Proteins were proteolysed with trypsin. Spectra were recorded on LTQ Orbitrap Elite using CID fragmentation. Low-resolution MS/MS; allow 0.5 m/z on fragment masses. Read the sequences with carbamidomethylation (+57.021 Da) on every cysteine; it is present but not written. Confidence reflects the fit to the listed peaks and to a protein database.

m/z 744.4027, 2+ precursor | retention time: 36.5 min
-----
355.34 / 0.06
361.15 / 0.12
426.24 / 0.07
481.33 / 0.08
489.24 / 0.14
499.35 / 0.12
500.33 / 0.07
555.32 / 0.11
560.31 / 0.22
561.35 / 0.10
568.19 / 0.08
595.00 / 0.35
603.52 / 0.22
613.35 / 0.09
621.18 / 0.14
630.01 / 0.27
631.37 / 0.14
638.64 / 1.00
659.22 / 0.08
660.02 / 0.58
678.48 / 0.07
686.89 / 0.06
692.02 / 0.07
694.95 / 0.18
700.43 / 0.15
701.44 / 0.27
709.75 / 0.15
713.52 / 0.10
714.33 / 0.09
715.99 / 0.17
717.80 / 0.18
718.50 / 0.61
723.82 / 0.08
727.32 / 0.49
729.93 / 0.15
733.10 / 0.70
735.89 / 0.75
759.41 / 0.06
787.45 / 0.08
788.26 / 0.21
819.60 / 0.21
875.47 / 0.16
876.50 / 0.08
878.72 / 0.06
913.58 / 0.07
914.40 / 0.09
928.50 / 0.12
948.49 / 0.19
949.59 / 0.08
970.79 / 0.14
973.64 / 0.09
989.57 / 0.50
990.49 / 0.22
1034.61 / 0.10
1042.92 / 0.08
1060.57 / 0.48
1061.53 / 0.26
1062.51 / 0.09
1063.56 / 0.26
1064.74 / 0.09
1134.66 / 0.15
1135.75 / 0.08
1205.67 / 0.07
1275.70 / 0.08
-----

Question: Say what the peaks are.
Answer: y2 +WR 361.15 | y3 +Q 489.24 | y4 +A 560.31 | y7 +SEV 875.47 | y8 +N 989.57 | y9 +A 1060.57 | y10²⁺ +K 595.00 | y11 +S 1275.70 | y11²⁺ 638.64 | y12²⁺ +L 694.95 | b5 499.35 | b6 +N 613.35 | b7 +S 700.43 | b9 +EV 928.50 | b5-H2O 481.33 | precursor-H2O²⁺ 735.89 | y4 isotope 561.35 | y7 isotope 876.50 | y8 isotope 990.49 | y9 isotope 1061.53

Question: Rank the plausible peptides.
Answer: VLSKANSEVAQWR - 99%

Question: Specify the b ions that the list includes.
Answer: b5, b6, b7 and b9.

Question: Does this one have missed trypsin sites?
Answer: 1, namely after K4.